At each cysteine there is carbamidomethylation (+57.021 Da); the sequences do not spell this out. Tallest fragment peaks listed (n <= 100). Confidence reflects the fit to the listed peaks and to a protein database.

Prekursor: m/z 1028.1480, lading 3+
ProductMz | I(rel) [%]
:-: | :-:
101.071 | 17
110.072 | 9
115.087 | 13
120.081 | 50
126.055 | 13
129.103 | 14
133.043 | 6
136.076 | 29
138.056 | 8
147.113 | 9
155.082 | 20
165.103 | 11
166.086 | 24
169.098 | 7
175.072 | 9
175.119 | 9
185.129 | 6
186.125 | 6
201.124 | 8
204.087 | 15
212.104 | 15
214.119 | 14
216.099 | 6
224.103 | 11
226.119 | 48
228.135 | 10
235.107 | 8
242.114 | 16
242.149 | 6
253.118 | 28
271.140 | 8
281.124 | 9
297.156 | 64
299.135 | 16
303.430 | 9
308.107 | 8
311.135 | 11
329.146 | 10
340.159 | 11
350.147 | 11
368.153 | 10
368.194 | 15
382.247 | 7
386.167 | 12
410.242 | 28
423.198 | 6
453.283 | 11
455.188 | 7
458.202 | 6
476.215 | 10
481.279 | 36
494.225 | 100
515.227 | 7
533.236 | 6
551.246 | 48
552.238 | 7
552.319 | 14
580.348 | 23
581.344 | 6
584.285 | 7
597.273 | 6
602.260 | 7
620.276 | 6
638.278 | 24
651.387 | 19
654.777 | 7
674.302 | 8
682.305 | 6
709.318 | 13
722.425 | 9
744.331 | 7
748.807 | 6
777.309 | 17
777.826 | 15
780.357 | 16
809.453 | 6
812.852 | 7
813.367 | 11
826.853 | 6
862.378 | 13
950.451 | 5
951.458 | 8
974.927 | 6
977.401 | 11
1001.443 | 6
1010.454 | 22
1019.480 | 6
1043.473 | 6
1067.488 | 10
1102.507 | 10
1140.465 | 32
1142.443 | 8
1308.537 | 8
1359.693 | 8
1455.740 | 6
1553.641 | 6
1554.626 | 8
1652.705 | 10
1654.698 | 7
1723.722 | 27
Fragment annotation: 101.071 = imm(Q); 110.072 = imm(H); 120.081 = imm(F); 133.043 = imm(C(cam)); 136.076 = imm(Y); 155.082 = int(GP); 166.086 = y1; 169.098 = int(PA); 175.072 = int(SS); 185.129 = int(AL); 212.104 = int(GPG); 214.119 = int(GGV); 216.099 = int(ASG); 224.103 = int(SGP-H2O); 226.119 = int(PQ); 228.135 = int(GVA); 235.107 = y2-H2O; 242.114 = int(SGP); 242.149 = int(AVA); 253.118 = y2; 297.156 = int(APQ); 299.135 = int(SGPG); 308.107 = b2; 329.146 = int(PGSS); 368.194 = int(APQA); 410.242 = int(PQAL); 476.215 = y5-H2O; 481.279 = int(PQALA); 494.225 = y5; 533.236 = y6-H2O; 551.246 = y6; 580.348 = int(PQALAV); 620.276 = y7-H2O; 638.278 = y7; 654.777 = b10²⁺; 709.318 = y8; 748.807 = b12²⁺; 777.309 = b13²⁺; 780.357 = y9; 826.853 = b14²⁺; 862.378 = b15²⁺; 950.451 = y11; 974.927 = b17²⁺; 977.401 = b7; 1001.443 = b18-H2O²⁺; 1010.454 = b18²⁺; 1102.507 = b20²⁺; 1140.465 = b8; 1308.537 = b10; 1359.693 = y15; 1553.641 = b13; 1652.705 = b14; 1723.722 = b15
Best hit: FCQEFQHYPAMGGVAPQALAVAASGPGSSF (prob. 99%)
Theoretical neutral mass: 3081.4113 Da | Share of listed intensity explained: 69% | Cleavages seen: 19 of 29 | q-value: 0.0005 | Source protein: Pregnancy zone protein (Pzp, Q61838) | Residues: 688-717 | Taxon: Mus musculus | Measured neutral mass: 3081.422 Da | Peptide ends: one end was not made by the enzyme | Residues whose order the peaks leave open: F1-C2, Q3-H7, P9-A10, M11-G12, P16-Q17, P26-S28

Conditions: Species listed for the study: Homo sapiens and Mus musculus. Stool lysed in 5% SDS, S-trap tryptic digestion, Oasis HLB cleanup; nanoUPLC HSS T3 C18, 155 min gradient; Q Exactive HF-X data-dependent Top10 label-free acquisition. The proteins were cleaved with trypsin. Fragmentation by HCD.